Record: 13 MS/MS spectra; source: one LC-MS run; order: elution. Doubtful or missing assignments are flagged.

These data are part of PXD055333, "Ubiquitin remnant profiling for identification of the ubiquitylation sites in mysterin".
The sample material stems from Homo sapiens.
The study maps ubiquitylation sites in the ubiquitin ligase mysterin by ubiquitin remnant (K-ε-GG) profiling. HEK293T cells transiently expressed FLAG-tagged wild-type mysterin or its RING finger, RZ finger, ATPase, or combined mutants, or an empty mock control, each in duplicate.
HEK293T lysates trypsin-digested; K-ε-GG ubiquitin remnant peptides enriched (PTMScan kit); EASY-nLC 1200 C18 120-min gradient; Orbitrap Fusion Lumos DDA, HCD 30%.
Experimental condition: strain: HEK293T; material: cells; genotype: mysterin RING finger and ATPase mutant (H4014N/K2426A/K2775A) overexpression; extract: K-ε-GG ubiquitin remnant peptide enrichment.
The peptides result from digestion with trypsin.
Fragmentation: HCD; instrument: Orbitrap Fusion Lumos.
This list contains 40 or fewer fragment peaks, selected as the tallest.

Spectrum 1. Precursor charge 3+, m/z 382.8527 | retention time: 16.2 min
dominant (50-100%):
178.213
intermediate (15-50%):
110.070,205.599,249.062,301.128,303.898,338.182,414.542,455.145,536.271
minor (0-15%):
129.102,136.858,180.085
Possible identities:
  HYHK(gg)EYR: 30%
Observed mass: 1145.536 Da
Peak assignments: imm(H) (110.070) | b2 (301.128) | y2 (338.182)

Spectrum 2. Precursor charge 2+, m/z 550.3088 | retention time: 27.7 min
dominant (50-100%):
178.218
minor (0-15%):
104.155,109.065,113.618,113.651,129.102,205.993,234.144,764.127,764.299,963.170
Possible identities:
  KDAHSTLLSK: 60%
Observed mass: 1098.603 Da
Peak assignments: y1-18 (129.102) | y2 (234.144)

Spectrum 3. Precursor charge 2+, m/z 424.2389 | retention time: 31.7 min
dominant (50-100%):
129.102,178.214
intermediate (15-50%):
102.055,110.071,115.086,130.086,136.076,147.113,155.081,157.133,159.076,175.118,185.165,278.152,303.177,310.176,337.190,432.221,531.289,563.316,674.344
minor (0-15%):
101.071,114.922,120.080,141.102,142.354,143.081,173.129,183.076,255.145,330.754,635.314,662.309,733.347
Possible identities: no confident match
Observed mass: 846.463 Da

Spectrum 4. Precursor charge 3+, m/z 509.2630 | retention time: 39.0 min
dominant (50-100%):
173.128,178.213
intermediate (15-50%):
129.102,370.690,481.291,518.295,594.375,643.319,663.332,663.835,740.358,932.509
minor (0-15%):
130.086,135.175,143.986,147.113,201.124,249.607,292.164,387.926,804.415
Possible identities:
  TVTEYKIDEDGKK: 90%
PTMs: none
Molecular formula: C66H108N16O25
Precursor error: +0.0 ppm
Matched intensity: 34%
Observed mass: 1524.767 Da
Peak assignments: y1-18 (129.102) | y1-17 (130.086) | y1 (147.113) | a2 (173.128) | b2 (201.124) | y11^2+ (663.332) | y7 (804.415) | y8 (932.509)

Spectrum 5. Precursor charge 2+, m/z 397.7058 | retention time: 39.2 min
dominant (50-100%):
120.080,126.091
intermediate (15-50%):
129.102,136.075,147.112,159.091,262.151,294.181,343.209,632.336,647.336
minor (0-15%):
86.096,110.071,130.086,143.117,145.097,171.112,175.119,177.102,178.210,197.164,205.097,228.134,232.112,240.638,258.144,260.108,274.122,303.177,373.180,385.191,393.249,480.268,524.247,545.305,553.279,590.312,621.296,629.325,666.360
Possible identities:
  FGSDLQK: 50%
Observed mass: 793.397 Da
Peak assignments: imm(L/I) (86.096) | imm(F) (120.080) | y1-18 (129.102) | y1-17 (130.086) | y1 (147.112) | a2 (177.102) | b2 (205.097) | y2-17 (258.144) | b3-18 (274.122) | y5 (590.312) | y6-18 (629.325) | y6 (647.336)

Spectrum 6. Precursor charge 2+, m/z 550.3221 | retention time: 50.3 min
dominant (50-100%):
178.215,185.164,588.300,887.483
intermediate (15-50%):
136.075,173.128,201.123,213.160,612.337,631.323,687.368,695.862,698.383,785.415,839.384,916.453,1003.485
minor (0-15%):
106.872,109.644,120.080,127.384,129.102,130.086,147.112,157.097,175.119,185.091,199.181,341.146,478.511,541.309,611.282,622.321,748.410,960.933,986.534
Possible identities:
  IVTVVPQDTK: 90%
PTMs: none
Molecular formula: C49H86N12O16
Precursor error: +1.1 ppm
Matched intensity: 39%
Observed mass: 1098.630 Da
Peak assignments: y1-18 (129.102) | y1-17 (130.086) | y1 (147.112) | a2 (185.164) | b2 (213.160) | internal PQD (341.146) | precursor-18^2+ (541.309) | y5 (588.300) | y6 (687.368) | y8 (887.483) | y9 (986.534)

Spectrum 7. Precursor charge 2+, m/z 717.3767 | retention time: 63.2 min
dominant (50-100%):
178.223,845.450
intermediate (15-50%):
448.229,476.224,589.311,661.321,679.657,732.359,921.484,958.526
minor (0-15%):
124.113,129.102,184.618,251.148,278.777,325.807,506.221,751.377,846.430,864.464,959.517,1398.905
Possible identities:
  (pyro)-QVQHILASASPSGR: 90%
PTMs: cyclisation to pyroglutamate on the N-terminus
Molecular formula: C61H100N20O20
Precursor error: -2.4 ppm
Matched intensity: 46%
Observed mass: 1432.739 Da
Peak assignments: internal HI (251.148) | a4 (448.229) | b4 (476.224) | b5 (589.311) | y7 (661.321) | y8 (732.359) | y9 (845.450) | y10 (958.526)

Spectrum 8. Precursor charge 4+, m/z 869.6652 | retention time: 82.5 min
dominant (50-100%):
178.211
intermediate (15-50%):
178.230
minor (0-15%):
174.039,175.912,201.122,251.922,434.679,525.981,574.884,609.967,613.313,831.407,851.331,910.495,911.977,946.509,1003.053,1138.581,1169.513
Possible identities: not identified
Observed mass: 3474.632 Da

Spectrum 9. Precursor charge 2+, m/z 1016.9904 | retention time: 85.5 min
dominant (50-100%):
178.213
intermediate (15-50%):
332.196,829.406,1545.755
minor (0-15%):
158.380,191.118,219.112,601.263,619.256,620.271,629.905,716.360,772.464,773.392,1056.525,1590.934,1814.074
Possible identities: unassigned
Observed mass: 2031.966 Da

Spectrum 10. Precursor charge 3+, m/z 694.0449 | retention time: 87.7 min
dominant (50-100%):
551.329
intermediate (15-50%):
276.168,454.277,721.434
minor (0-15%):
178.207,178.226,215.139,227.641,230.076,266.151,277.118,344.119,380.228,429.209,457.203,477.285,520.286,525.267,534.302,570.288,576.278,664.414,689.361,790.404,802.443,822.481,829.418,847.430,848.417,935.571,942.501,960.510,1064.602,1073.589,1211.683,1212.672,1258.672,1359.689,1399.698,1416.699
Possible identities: not identified
Observed mass: 2079.113 Da

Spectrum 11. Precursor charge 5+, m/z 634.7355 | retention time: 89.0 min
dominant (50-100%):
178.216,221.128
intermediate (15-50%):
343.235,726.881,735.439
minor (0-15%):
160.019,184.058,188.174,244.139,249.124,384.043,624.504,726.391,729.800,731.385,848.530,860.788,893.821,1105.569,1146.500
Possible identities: no peptide assigned
Observed mass: 3168.641 Da

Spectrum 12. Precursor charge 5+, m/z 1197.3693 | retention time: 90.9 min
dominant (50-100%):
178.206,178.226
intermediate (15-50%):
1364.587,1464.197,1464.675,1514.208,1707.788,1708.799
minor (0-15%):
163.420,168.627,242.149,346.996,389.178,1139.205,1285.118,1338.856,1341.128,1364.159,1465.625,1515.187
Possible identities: unknown
Observed mass: 5981.810 Da

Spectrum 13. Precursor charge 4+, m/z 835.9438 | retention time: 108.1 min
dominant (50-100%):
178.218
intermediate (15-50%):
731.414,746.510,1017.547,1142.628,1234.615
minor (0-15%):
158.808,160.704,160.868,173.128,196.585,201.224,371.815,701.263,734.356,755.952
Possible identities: not identified
Observed mass: 3339.746 Da